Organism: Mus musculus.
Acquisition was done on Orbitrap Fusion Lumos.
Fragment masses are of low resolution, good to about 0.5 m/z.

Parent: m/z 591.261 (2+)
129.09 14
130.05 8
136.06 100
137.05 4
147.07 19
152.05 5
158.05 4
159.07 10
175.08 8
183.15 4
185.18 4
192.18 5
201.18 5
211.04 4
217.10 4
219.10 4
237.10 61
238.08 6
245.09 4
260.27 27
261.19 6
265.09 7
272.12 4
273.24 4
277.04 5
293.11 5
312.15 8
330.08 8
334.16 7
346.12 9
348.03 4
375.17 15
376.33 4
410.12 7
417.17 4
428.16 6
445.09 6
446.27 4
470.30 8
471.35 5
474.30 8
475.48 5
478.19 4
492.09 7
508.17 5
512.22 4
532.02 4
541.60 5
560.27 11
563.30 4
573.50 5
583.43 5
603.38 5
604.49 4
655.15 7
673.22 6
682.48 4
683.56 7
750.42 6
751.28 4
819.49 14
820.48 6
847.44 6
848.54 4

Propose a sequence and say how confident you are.
* TYS(+79.97)FEVDLK (confidence 98%)

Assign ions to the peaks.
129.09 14 y1-H2O
130.05 8 ?
136.06 100 immonium Y
137.05 4 ?
147.07 19 y1
152.05 5 ?
158.05 4 ?
159.07 10 ?
175.08 8 ?
183.15 4 ?
185.18 4 ?
192.18 5 ?
201.18 5 ?
211.04 4 ?
217.10 4 ?
219.10 4 ?
237.10 61 a2
238.08 6 ?
245.09 4 ?
260.27 27 y2
261.19 6 ?
265.09 7 b2
272.12 4 ?
273.24 4 ?
277.04 5 ?
293.11 5 ?
312.15 8 ?
330.08 8 ?
334.16 7 b3-H3PO4
346.12 9 ?
348.03 4 ?
375.17 15 y3
376.33 4 y3 iso1
410.12 7 ?
417.17 4 ?
428.16 6 ?
445.09 6 ?
446.27 4 ?
470.30 8 ?
471.35 5 ?
474.30 8 y4
475.48 5 ?
478.19 4 ?
492.09 7 ?
508.17 5 ?
512.22 4 ?
532.02 4 ?
541.60 5 ?
560.27 11 ?
563.30 4 ?
573.50 5 ?
583.43 5 ?
603.38 5 y5
604.49 4 ?
655.15 7 ?
673.22 6 ?
682.48 4 ?
683.56 7 ?
750.42 6 y6
751.28 4 ?
819.49 14 y7-H3PO4
820.48 6 y7-H3PO4 iso1
847.44 6 ?
848.54 4 ?

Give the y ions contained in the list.
y1, y2, y3, y4, y5 and y6.

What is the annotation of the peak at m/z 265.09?
What appears at m/z 265.09 is b2, namely the first 2 residues (TY), charge 1+.

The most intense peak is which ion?
The signal at m/z 136.06 is annotated immonium Y: the immonium ion of tyrosine.